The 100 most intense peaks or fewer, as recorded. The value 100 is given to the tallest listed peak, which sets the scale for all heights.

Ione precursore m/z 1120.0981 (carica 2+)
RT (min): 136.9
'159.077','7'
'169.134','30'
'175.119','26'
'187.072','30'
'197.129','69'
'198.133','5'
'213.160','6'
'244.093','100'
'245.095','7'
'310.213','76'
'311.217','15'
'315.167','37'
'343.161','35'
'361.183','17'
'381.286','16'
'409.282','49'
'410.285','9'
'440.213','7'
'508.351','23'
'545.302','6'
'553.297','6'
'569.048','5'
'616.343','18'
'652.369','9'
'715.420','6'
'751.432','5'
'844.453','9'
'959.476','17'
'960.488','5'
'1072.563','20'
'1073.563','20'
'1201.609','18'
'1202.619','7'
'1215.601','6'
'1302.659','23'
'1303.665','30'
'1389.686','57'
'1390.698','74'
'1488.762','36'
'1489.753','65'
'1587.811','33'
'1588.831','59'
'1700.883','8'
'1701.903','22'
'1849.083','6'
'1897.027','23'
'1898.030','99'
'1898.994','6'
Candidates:
1. DAGVPVIVVSTELDEVAALADR (confident)
PTMs: none
Chemical formula: C97H163N25O35
Monoisotopic mass: 2238.1743 Da
Mass error: +3.3 ppm
Matched intensity: 81%
From protein: ABC transporter ATP-binding protein (NMQ05_06235, A0ACD4B9D9)
Residues the ladder does not order: D1-A2, V6-I7, A18-L19, A20-D21
Annotation:
m/z 244.093: b3
m/z 310.213: int. PVI
m/z 1390.698: y13 M+1
m/z 197.129: int. VP
m/z 1489.753: y14 M+1
m/z 1389.686: y13
m/z 409.282: int. VPVI
m/z 315.167: a4
m/z 1488.762: y14
m/z 343.161: b4
m/z 1587.811: y15
m/z 1303.665: y12 M+1
m/z 187.072: b2
m/z 169.134: int. VP-CO
m/z 175.119: y1
m/z 508.351: int. PVIVV
m/z 1302.659: y12
m/z 1897.027: y18
m/z 1072.563: y10
m/z 1073.563: y10 M+1
m/z 1201.609: y11
m/z 616.343: y6
m/z 959.476: y9
m/z 361.183: y3
m/z 311.217: int. PVI M+1
m/z 410.285: int. VPVI M+1
m/z 652.369: b7
m/z 844.453: y8
m/z 159.077: a2
m/z 1202.619: y11 M+1
m/z 440.213: b5
m/z 245.095: b3 M+1
m/z 715.420: y7
m/z 213.160: int. VI
m/z 545.302: y5
m/z 751.432: b8
m/z 198.133: int. VP M+1

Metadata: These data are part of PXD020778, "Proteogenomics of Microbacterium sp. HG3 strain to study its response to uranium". The material is from Microbacterium sp. Sample details: strain: HG3. The digesting enzyme was trypsin. Spectrometer: Q Exactive HF.